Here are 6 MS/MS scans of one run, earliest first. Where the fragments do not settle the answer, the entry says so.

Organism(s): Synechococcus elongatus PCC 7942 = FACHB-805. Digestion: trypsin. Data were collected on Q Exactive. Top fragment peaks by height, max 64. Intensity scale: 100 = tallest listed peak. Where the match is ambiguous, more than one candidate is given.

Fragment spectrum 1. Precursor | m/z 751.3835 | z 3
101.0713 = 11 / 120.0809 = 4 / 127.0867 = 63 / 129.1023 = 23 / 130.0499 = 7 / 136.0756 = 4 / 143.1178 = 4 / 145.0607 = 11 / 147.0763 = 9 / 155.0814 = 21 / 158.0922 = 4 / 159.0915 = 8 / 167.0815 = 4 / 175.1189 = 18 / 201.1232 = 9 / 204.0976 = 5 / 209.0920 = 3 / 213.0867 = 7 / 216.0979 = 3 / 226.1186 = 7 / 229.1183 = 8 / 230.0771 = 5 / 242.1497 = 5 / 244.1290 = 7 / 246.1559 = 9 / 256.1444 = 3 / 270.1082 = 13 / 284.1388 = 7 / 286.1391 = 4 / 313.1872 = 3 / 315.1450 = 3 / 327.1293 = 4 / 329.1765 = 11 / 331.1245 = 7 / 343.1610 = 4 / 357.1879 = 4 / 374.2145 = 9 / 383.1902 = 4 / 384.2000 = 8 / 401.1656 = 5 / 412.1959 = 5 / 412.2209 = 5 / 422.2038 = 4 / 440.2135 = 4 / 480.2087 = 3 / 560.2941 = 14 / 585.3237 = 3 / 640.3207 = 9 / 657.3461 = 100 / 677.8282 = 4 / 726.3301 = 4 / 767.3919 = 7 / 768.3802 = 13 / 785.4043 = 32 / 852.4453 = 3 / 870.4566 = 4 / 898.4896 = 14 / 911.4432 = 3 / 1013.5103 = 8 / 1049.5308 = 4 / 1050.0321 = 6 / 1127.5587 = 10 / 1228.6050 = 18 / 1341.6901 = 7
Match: GPN[Deamidated]GLDLDKLTNDIQPWQAR
Confidence in the match: 99%
Peak labels:
101.0713 = 11 imm. Q / 120.0809 = 4 n/a / 127.0867 = 63 a(2) / 129.1023 = 23 n/a / 130.0499 = 7 n/a / 136.0756 = 4 n/a / 143.1178 = 4 n/a / 145.0607 = 11 n/a / 147.0763 = 9 n/a / 155.0814 = 21 b(2) / 158.0922 = 4 y(1)-NH3 / 159.0915 = 8 imm. W / 167.0815 = 4 n/a / 175.1189 = 18 y(1) / 201.1232 = 9 int. LD-CO / 204.0976 = 5 n/a / 209.0920 = 3 n/a / 213.0867 = 7 int. PN[Deamidated] / 216.0979 = 3 int. TN / 226.1186 = 7 int. QP / 229.1183 = 8 int. LD / 230.0771 = 5 int. ND / 242.1497 = 5 int. IQ / 244.1290 = 7 int. DK / 246.1559 = 9 y(2) / 256.1444 = 3 int. PW-CO / 270.1082 = 13 b(3) / 284.1388 = 7 int. PW / 286.1391 = 4 int. N[Deamidated]GL / 313.1872 = 3 n/a / 315.1450 = 3 int. WQ / 327.1293 = 4 b(4) / 329.1765 = 11 y(5)++ / 331.1245 = 7 int. TND / 343.1610 = 4 int. NDI / 357.1879 = 4 y(3)-NH3 / 374.2145 = 9 y(3) / 383.1902 = 4 int. PN[Deamidated]GL / 384.2000 = 8 n/a / 401.1656 = 5 int. N[Deamidated]GLD / 412.1959 = 5 int. QPW / 412.2209 = 5 a(5) / 422.2038 = 4 b(5)-H2O / 440.2135 = 4 b(5) / 480.2087 = 3 n/a / 560.2941 = 14 y(4) / 585.3237 = 3 n/a / 640.3207 = 9 y(5)-NH3 / 657.3461 = 100 y(5) / 677.8282 = 4 b(13)++ / 726.3301 = 4 n/a / 767.3919 = 7 n/a / 768.3802 = 13 y(6)-NH3 / 785.4043 = 32 y(6) / 852.4453 = 3 n/a / 870.4566 = 4 n/a / 898.4896 = 14 y(7) / 911.4432 = 3 b(9) / 1013.5103 = 8 y(8) / 1049.5308 = 4 y(18)++ / 1050.0321 = 6 y(18)++ isotope / 1127.5587 = 10 y(9) / 1228.6050 = 18 y(10) / 1341.6901 = 7 y(11)

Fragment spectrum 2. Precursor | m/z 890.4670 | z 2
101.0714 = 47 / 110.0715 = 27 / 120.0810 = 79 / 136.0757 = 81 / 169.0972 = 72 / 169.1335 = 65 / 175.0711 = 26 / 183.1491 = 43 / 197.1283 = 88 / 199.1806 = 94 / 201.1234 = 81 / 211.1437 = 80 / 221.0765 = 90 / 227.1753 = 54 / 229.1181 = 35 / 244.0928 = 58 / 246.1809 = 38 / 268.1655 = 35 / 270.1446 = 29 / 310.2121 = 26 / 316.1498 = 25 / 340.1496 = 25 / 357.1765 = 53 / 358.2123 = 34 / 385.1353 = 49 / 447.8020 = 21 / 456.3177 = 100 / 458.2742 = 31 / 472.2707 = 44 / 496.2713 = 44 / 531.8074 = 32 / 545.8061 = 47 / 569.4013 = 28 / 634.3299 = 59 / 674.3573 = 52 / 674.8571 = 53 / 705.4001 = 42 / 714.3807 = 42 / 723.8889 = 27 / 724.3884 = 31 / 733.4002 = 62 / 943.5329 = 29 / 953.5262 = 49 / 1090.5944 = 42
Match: VPALNTHPLFIQDLSD
Confidence in the match: 85%
Peak labels:
101.0714 = 47 imm. Q / 110.0715 = 27 imm. H / 120.0810 = 79 imm. F / 136.0757 = 81 n/a / 169.0972 = 72 n/a / 169.1335 = 65 a(2) / 175.0711 = 26 n/a / 183.1491 = 43 n/a / 197.1283 = 88 b(2) / 199.1806 = 94 n/a / 201.1234 = 81 n/a / 211.1437 = 80 n/a / 221.0765 = 90 y(2) / 227.1753 = 54 n/a / 229.1181 = 35 n/a / 244.0928 = 58 n/a / 246.1809 = 38 n/a / 268.1655 = 35 b(3) / 270.1446 = 29 n/a / 310.2121 = 26 n/a / 316.1498 = 25 y(3)-H2O / 340.1496 = 25 n/a / 357.1765 = 53 int. IQD / 358.2123 = 34 int. PLF / 385.1353 = 49 n/a / 447.8020 = 21 n/a / 456.3177 = 100 n/a / 458.2742 = 31 n/a / 472.2707 = 44 b(9)++ / 496.2713 = 44 n/a / 531.8074 = 32 n/a / 545.8061 = 47 b(10)++ / 569.4013 = 28 n/a / 634.3299 = 59 int. PALNTH / 674.3573 = 52 n/a / 674.8571 = 53 n/a / 705.4001 = 42 a(7) / 714.3807 = 42 int. PLFIQD / 723.8889 = 27 b(13)++ / 724.3884 = 31 b(13)++ isotope / 733.4002 = 62 b(7) / 943.5329 = 29 b(9) / 953.5262 = 49 n/a / 1090.5944 = 42 b(10)

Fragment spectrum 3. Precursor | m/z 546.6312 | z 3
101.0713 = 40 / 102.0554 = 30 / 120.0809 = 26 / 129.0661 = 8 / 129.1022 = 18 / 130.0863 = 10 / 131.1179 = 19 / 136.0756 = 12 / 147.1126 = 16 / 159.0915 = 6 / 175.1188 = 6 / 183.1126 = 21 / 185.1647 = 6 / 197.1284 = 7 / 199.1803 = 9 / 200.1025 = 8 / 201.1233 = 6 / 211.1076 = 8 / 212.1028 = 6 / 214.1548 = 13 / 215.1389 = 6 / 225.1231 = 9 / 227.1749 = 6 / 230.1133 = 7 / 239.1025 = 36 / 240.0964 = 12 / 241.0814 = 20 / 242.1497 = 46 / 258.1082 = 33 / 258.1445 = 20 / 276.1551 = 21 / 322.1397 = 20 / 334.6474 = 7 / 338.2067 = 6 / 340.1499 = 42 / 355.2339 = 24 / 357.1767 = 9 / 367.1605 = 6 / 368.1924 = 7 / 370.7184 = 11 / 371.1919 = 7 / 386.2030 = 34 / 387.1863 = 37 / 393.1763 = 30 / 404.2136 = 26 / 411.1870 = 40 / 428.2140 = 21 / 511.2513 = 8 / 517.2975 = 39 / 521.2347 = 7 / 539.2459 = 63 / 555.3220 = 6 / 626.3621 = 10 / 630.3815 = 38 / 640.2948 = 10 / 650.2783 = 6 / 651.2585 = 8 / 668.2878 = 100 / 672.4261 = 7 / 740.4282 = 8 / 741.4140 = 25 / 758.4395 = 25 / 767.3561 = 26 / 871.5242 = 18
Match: no peptide assigned

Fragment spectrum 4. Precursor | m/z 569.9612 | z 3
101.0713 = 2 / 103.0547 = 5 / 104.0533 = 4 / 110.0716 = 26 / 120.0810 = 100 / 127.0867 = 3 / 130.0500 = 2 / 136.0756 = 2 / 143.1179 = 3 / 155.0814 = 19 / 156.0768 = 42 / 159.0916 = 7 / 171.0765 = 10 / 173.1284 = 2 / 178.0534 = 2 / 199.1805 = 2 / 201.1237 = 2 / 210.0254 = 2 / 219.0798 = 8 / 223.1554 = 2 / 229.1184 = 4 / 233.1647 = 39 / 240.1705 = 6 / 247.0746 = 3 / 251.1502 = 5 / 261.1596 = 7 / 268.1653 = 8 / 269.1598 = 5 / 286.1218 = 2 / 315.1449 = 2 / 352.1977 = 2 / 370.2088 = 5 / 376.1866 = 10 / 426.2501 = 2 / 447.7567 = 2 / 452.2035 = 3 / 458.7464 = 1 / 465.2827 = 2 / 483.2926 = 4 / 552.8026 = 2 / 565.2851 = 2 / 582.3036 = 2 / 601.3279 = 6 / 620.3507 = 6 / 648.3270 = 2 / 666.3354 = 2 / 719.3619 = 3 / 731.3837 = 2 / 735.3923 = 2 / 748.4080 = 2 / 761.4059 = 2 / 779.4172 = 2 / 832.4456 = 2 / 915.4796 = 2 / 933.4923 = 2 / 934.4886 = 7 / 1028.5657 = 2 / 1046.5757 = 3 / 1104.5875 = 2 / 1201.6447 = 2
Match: FIDMPGIWQHLTLH
Confidence in the match: 99%
Peak labels:
101.0713 = 2 imm. Q / 103.0547 = 5 n/a / 104.0533 = 4 imm. M / 110.0716 = 26 imm. H / 120.0810 = 100 imm. F / 127.0867 = 3 int. PG-CO / 130.0500 = 2 n/a / 136.0756 = 2 n/a / 143.1179 = 3 n/a / 155.0814 = 19 int. PG / 156.0768 = 42 y(1) / 159.0916 = 7 imm. W / 171.0765 = 10 n/a / 173.1284 = 2 n/a / 178.0534 = 2 n/a / 199.1805 = 2 n/a / 201.1237 = 2 int. ID-CO / 210.0254 = 2 n/a / 219.0798 = 8 int. DM-CO / 223.1554 = 2 n/a / 229.1184 = 4 int. ID / 233.1647 = 39 a(2) / 240.1705 = 6 n/a / 247.0746 = 3 int. DM / 251.1502 = 5 y(2)-H2O / 261.1596 = 7 b(2) / 268.1653 = 8 int. PGI / 269.1598 = 5 y(2) / 286.1218 = 2 int. MPG / 315.1449 = 2 int. WQ / 352.1977 = 2 y(3)-H2O / 370.2088 = 5 y(3) / 376.1866 = 10 b(3) / 426.2501 = 2 n/a / 447.7567 = 2 n/a / 452.2035 = 3 int. WQH / 458.7464 = 1 y(7)-H2O++ / 465.2827 = 2 y(4)-H2O / 483.2926 = 4 y(4) / 552.8026 = 2 y(9)++ / 565.2851 = 2 int. IWQH / 582.3036 = 2 int. PGIWQ / 601.3279 = 6 y(10)++ / 620.3507 = 6 y(5) / 648.3270 = 2 n/a / 666.3354 = 2 n/a / 719.3619 = 3 int. PGIWQH / 731.3837 = 2 y(6)-NH3 / 735.3923 = 2 n/a / 748.4080 = 2 y(6) / 761.4059 = 2 n/a / 779.4172 = 2 n/a / 832.4456 = 2 n/a / 915.4796 = 2 n/a / 933.4923 = 2 n/a / 934.4886 = 7 y(7) / 1028.5657 = 2 n/a / 1046.5757 = 3 n/a / 1104.5875 = 2 y(9) / 1201.6447 = 2 y(10)

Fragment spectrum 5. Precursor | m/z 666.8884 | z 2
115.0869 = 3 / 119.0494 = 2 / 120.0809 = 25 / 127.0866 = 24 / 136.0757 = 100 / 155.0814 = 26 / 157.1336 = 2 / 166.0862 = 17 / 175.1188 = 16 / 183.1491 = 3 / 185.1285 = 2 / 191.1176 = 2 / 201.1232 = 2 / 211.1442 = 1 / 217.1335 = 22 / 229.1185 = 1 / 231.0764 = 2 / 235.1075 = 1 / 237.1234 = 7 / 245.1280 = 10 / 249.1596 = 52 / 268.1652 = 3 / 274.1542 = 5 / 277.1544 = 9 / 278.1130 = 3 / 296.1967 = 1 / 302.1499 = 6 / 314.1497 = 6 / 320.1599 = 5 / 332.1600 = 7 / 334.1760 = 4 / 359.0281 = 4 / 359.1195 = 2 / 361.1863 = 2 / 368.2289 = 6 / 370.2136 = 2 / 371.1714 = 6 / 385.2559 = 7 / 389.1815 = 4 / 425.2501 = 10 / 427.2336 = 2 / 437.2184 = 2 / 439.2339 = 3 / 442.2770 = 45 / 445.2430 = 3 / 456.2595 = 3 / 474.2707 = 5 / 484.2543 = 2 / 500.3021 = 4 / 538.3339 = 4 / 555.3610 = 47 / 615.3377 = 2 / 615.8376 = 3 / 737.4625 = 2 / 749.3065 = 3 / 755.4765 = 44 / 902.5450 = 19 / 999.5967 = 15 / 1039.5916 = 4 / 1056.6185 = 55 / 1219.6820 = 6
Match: LYGPFSILGPLR
Confidence in the match: 99%
Peak labels:
115.0869 = 3 n/a / 119.0494 = 2 n/a / 120.0809 = 25 imm. F / 127.0866 = 24 int. GP-CO / 136.0757 = 100 imm. Y / 155.0814 = 26 int. GP / 157.1336 = 2 n/a / 166.0862 = 17 n/a / 175.1188 = 16 y(1) / 183.1491 = 3 int. PL-CO / 185.1285 = 2 n/a / 191.1176 = 2 n/a / 201.1232 = 2 int. SI / 211.1442 = 1 int. PL / 217.1335 = 22 int. PF-CO / 229.1185 = 1 n/a / 231.0764 = 2 n/a / 235.1075 = 1 int. FS / 237.1234 = 7 n/a / 245.1280 = 10 int. PF / 249.1596 = 52 a(2) / 268.1652 = 3 int. LGP / 274.1542 = 5 n/a / 277.1544 = 9 b(2) / 278.1130 = 3 n/a / 296.1967 = 1 n/a / 302.1499 = 6 int. GPF / 314.1497 = 6 int. PFS-H2O / 320.1599 = 5 n/a / 332.1600 = 7 int. PFS / 334.1760 = 4 b(3) / 359.0281 = 4 n/a / 359.1195 = 2 n/a / 361.1863 = 2 n/a / 368.2289 = 6 y(3)-NH3 / 370.2136 = 2 n/a / 371.1714 = 6 n/a / 385.2559 = 7 y(3) / 389.1815 = 4 int. GPFS / 425.2501 = 10 y(4)-NH3 / 427.2336 = 2 n/a / 437.2184 = 2 n/a / 439.2339 = 3 n/a / 442.2770 = 45 y(4) / 445.2430 = 3 int. PFSI / 456.2595 = 3 n/a / 474.2707 = 5 n/a / 484.2543 = 2 n/a / 500.3021 = 4 y(9)++ / 538.3339 = 4 y(5)-NH3 / 555.3610 = 47 y(5) / 615.3377 = 2 n/a / 615.8376 = 3 n/a / 737.4625 = 2 y(7)-H2O / 749.3065 = 3 n/a / 755.4765 = 44 y(7) / 902.5450 = 19 y(8) / 999.5967 = 15 y(9) / 1039.5916 = 4 y(10)-NH3 / 1056.6185 = 55 y(10) / 1219.6820 = 6 y(11)

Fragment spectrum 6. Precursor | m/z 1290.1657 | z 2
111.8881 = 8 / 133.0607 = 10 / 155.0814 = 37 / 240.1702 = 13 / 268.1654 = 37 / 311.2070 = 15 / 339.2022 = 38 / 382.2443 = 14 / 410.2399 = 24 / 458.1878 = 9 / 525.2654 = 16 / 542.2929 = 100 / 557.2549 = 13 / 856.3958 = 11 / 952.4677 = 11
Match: VGEDGVVEAVSPGDATLQVTIPGIAAN
Confidence in the match: 60%
Peak labels:
111.8881 = 8 n/a / 133.0607 = 10 y(1) / 155.0814 = 37 int. PG / 240.1702 = 13 n/a / 268.1654 = 37 int. IPG / 311.2070 = 15 n/a / 339.2022 = 38 int. PGIA / 382.2443 = 14 n/a / 410.2399 = 24 int. PGIAA / 458.1878 = 9 b(5) / 525.2654 = 16 y(6)-NH3 / 542.2929 = 100 y(6) / 557.2549 = 13 b(6) / 856.3958 = 11 b(9) / 952.4677 = 11 n/a